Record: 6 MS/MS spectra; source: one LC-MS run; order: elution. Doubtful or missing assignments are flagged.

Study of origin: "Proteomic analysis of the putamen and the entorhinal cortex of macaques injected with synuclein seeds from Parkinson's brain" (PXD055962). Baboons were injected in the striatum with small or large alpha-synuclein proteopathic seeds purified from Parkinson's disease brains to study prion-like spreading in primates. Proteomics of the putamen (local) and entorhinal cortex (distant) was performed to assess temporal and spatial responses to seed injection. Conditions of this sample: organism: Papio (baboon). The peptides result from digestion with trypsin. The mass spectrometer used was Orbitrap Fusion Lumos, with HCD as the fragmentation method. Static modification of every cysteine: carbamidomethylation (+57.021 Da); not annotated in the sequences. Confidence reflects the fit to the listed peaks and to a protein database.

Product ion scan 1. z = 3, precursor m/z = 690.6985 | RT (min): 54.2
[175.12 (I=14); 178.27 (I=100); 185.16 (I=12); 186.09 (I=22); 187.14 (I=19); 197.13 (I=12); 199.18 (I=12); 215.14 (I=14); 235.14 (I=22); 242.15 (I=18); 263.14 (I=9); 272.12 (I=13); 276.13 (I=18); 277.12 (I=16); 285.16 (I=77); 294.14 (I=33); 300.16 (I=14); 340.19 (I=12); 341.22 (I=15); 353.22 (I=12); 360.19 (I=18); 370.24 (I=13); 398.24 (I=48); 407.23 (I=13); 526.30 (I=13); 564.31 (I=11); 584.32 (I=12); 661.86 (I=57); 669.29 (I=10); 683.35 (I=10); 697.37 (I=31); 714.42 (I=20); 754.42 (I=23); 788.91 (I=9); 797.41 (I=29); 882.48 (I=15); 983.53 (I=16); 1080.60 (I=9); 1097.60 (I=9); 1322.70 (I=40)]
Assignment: LTYVAEAPELTQGLSNVHK
Probability: 0.90
Other possibilities: none found
Bonds covered: 8 of 18
Fragment assignments:
[175.12 (I=14) "unassigned"; 178.27 (I=100) "unassigned"; 185.16 (I=12) "unassigned"; 186.09 (I=22) "unassigned"; 187.14 (I=19) "a2+"; 197.13 (I=12) "b2-H2O+"; 199.18 (I=12) "unassigned"; 215.14 (I=14) "b2+"; 235.14 (I=22) "unassigned"; 242.15 (I=18) "unassigned"; 263.14 (I=9) "unassigned"; 272.12 (I=13) "internal-AEA"; 276.13 (I=18) "unassigned"; 277.12 (I=16) "unassigned"; 285.16 (I=77) "unassigned"; 294.14 (I=33) "unassigned"; 300.16 (I=14) "internal-VAE"; 340.19 (I=12) "internal-PEL"; 341.22 (I=15) "unassigned"; 353.22 (I=12) "unassigned"; 360.19 (I=18) "b3-H2O+"; 370.24 (I=13) "unassigned"; 398.24 (I=48) "unassigned"; 407.23 (I=13) "unassigned"; 526.30 (I=13) "unassigned"; 564.31 (I=11) "unassigned"; 584.32 (I=12) "y5+"; 661.86 (I=57) "y12++"; 669.29 (I=10) "unassigned"; 683.35 (I=10) "unassigned"; 697.37 (I=31) "y13++"; 714.42 (I=20) "unassigned"; 754.42 (I=23) "y7+"; 788.91 (I=9) "y15-NH3++"; 797.41 (I=29) "y15++"; 882.48 (I=15) "y8+"; 983.53 (I=16) "y9+"; 1080.60 (I=9) "unassigned"; 1097.60 (I=9) "unassigned"; 1322.70 (I=40) "y12+"]

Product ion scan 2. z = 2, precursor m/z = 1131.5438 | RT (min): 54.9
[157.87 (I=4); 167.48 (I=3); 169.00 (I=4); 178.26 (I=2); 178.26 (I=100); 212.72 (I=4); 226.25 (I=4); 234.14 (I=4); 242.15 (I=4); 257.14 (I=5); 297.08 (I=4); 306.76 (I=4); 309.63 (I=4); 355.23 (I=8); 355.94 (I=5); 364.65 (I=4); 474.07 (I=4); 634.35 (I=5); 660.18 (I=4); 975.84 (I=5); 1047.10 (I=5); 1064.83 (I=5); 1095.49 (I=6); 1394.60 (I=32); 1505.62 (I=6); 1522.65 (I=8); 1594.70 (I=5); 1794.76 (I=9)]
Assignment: GALILSNAQPSDTMVTQCEAR
Probability: 0.90
Other possibilities: none found
Bonds covered: 6 of 20
Fragment assignments:
[157.87 (I=4) "unassigned"; 167.48 (I=3) "unassigned"; 169.00 (I=4) "unassigned"; 178.26 (I=2) "unassigned"; 178.26 (I=100) "unassigned"; 212.72 (I=4) "unassigned"; 226.25 (I=4) "unassigned"; 234.14 (I=4) "unassigned"; 242.15 (I=4) "b3+"; 257.14 (I=5) "unassigned"; 297.08 (I=4) "unassigned"; 306.76 (I=4) "unassigned"; 309.63 (I=4) "unassigned"; 355.23 (I=8) "b4+"; 355.94 (I=5) "unassigned"; 364.65 (I=4) "unassigned"; 474.07 (I=4) "unassigned"; 634.35 (I=5) "unassigned"; 660.18 (I=4) "unassigned"; 975.84 (I=5) "unassigned"; 1047.10 (I=5) "unassigned"; 1064.83 (I=5) "unassigned"; 1095.49 (I=6) "y9+"; 1394.60 (I=32) "y12+"; 1505.62 (I=6) "y13-NH3+"; 1522.65 (I=8) "y13+"; 1594.70 (I=5) "unassigned"; 1794.76 (I=9) "y16+"]

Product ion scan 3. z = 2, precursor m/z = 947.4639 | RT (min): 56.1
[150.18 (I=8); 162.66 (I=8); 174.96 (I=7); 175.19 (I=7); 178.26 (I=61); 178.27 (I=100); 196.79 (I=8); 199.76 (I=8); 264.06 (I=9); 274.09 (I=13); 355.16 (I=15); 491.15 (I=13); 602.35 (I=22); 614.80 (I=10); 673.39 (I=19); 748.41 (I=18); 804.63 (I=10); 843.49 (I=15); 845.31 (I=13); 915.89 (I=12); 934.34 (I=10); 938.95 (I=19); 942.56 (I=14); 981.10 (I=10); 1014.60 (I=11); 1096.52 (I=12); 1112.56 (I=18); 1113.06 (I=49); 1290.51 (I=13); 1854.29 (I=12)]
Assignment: (ac)-SSNCTSTTAVAVAPLSASK
Probability: 0.90
Other possibilities: none found
Bonds covered: 5 of 18
Fragment assignments:
[150.18 (I=8) "unassigned"; 162.66 (I=8) "unassigned"; 174.96 (I=7) "unassigned"; 175.19 (I=7) "unassigned"; 178.26 (I=61) "unassigned"; 178.27 (I=100) "unassigned"; 196.79 (I=8) "unassigned"; 199.76 (I=8) "unassigned"; 264.06 (I=9) "unassigned"; 274.09 (I=13) "unassigned"; 355.16 (I=15) "unassigned"; 491.15 (I=13) "b4+"; 602.35 (I=22) "y6+"; 614.80 (I=10) "unassigned"; 673.39 (I=19) "y7+"; 748.41 (I=18) "unassigned"; 804.63 (I=10) "unassigned"; 843.49 (I=15) "y9+"; 845.31 (I=13) "unassigned"; 915.89 (I=12) "unassigned"; 934.34 (I=10) "unassigned"; 938.95 (I=19) "precursor-NH3++"; 942.56 (I=14) "y10+"; 981.10 (I=10) "unassigned"; 1014.60 (I=11) "unassigned"; 1096.52 (I=12) "unassigned"; 1112.56 (I=18) "unassigned"; 1113.06 (I=49) "unassigned"; 1290.51 (I=13) "unassigned"; 1854.29 (I=12) "unassigned"]

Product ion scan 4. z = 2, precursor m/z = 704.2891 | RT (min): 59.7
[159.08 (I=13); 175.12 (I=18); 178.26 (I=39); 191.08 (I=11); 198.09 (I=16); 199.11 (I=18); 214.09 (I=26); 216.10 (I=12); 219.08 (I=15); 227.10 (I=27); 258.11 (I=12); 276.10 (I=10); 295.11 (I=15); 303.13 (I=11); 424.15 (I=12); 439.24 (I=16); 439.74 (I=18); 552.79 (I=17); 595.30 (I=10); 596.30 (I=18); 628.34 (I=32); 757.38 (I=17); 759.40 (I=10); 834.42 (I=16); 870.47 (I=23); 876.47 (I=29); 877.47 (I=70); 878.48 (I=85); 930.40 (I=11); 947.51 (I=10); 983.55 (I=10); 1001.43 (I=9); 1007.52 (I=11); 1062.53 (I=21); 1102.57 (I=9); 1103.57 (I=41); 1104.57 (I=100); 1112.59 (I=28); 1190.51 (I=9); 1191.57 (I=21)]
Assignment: M(ox)AGMAFDFENMK
Probability: 0.90
Other possibilities: none found
Bonds covered: 4 of 11
Fragment assignments:
[159.08 (I=13) "unassigned"; 175.12 (I=18) "unassigned"; 178.26 (I=39) "unassigned"; 191.08 (I=11) "a2+"; 198.09 (I=16) "unassigned"; 199.11 (I=18) "unassigned"; 214.09 (I=26) "unassigned"; 216.10 (I=12) "unassigned"; 219.08 (I=15) "b2+"; 227.10 (I=27) "unassigned"; 258.11 (I=12) "unassigned"; 276.10 (I=10) "b3+"; 295.11 (I=15) "unassigned"; 303.13 (I=11) "unassigned"; 424.15 (I=12) "unassigned"; 439.24 (I=16) "unassigned"; 439.74 (I=18) "unassigned"; 552.79 (I=17) "unassigned"; 595.30 (I=10) "unassigned"; 596.30 (I=18) "unassigned"; 628.34 (I=32) "unassigned"; 757.38 (I=17) "unassigned"; 759.40 (I=10) "unassigned"; 834.42 (I=16) "unassigned"; 870.47 (I=23) "unassigned"; 876.47 (I=29) "unassigned"; 877.47 (I=70) "unassigned"; 878.48 (I=85) "unassigned"; 930.40 (I=11) "y7+"; 947.51 (I=10) "unassigned"; 983.55 (I=10) "unassigned"; 1001.43 (I=9) "y8+"; 1007.52 (I=11) "unassigned"; 1062.53 (I=21) "unassigned"; 1102.57 (I=9) "unassigned"; 1103.57 (I=41) "unassigned"; 1104.57 (I=100) "unassigned"; 1112.59 (I=28) "unassigned"; 1190.51 (I=9) "unassigned"; 1191.57 (I=21) "unassigned"]
Probably mixed in: ASGSPEPAISWFR/2 at m/z 702.85, with b2+ 159.08, y1+ 175.12, b3+ 216.10, b4+ 303.13, y4+ 595.30, y7+ 876.47, y9+ 1102.57

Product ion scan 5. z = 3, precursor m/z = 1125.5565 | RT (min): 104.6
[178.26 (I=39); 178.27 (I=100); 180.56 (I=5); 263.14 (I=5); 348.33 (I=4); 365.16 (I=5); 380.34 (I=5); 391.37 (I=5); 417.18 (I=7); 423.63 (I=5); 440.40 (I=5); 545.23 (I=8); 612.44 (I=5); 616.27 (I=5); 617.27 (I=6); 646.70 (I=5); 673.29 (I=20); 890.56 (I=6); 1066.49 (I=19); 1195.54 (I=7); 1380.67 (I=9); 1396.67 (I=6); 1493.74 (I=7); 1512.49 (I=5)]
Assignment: (pyro)-QAAYQAGLVSPENSEQLIIALEPEAASIYCR
Probability: 0.60
Other possibilities: none found
Fragment assignments:
[178.26 (I=39) "unassigned"; 178.27 (I=100) "unassigned"; 180.56 (I=5) "unassigned"; 263.14 (I=5) "unassigned"; 348.33 (I=4) "unassigned"; 365.16 (I=5) "unassigned"; 380.34 (I=5) "unassigned"; 391.37 (I=5) "unassigned"; 417.18 (I=7) "b4+"; 423.63 (I=5) "unassigned"; 440.40 (I=5) "unassigned"; 545.23 (I=8) "b5+"; 612.44 (I=5) "unassigned"; 616.27 (I=5) "b6+"; 617.27 (I=6) "unassigned"; 646.70 (I=5) "unassigned"; 673.29 (I=20) "b7+"; 890.56 (I=6) "unassigned"; 1066.49 (I=19) "y9+"; 1195.54 (I=7) "y10+"; 1380.67 (I=9) "unassigned"; 1396.67 (I=6) "unassigned"; 1493.74 (I=7) "unassigned"; 1512.49 (I=5) "unassigned"]

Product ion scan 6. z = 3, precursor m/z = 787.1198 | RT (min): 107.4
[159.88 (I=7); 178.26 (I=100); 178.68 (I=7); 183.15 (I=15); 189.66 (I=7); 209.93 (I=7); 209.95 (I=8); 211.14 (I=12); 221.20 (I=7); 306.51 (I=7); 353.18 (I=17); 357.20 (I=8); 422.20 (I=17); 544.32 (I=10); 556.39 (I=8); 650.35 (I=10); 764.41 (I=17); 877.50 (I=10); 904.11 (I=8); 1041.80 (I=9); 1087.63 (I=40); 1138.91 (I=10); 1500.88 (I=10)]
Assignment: (pyro)-QLQSPLPLPTTLPLLSASIASTK
Probability: 0.60
Other possibilities: none found
Fragment assignments:
[159.88 (I=7) "unassigned"; 178.26 (I=100) "unassigned"; 178.68 (I=7) "unassigned"; 183.15 (I=15) "unassigned"; 189.66 (I=7) "unassigned"; 209.93 (I=7) "unassigned"; 209.95 (I=8) "unassigned"; 211.14 (I=12) "unassigned"; 221.20 (I=7) "unassigned"; 306.51 (I=7) "unassigned"; 353.18 (I=17) "b3+"; 357.20 (I=8) "unassigned"; 422.20 (I=17) "b4-H2O+"; 544.32 (I=10) "y11++"; 556.39 (I=8) "unassigned"; 650.35 (I=10) "b6+"; 764.41 (I=17) "y8+"; 877.50 (I=10) "y9+"; 904.11 (I=8) "unassigned"; 1041.80 (I=9) "unassigned"; 1087.63 (I=40) "y11+"; 1138.91 (I=10) "unassigned"; 1500.88 (I=10) "unassigned"]